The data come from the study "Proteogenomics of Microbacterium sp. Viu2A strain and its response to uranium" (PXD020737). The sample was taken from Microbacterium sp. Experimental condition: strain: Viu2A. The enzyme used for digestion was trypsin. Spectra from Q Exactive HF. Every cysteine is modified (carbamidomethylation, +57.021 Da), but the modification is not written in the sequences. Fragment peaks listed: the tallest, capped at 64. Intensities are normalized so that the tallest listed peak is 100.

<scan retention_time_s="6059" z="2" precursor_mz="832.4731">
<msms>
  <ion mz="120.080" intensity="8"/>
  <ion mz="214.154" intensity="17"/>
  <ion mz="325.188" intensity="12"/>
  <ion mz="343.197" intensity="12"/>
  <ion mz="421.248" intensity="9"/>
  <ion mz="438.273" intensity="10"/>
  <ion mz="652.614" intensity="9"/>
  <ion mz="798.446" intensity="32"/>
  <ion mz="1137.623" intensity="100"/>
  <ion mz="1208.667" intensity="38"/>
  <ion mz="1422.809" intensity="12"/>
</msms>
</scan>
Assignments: 214.15 [a2+] | 325.19 [b3-H2O+] | 343.20 [b3+] | 438.27 [b4-H2O+] | 798.45 [y8+] | 1137.62 [y11+] | 1208.67 [y12+] | 1422.81 [y14+]
Candidates:
  QITIAPELPGGLDAIR | probable
Explained intensity: 90%
Cleavages seen: 5 of 15
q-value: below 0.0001
From protein: N-acetylglucosamine-6-phosphate deacetylase (nagA, A0AAD3ZYK9)
Location: 177-192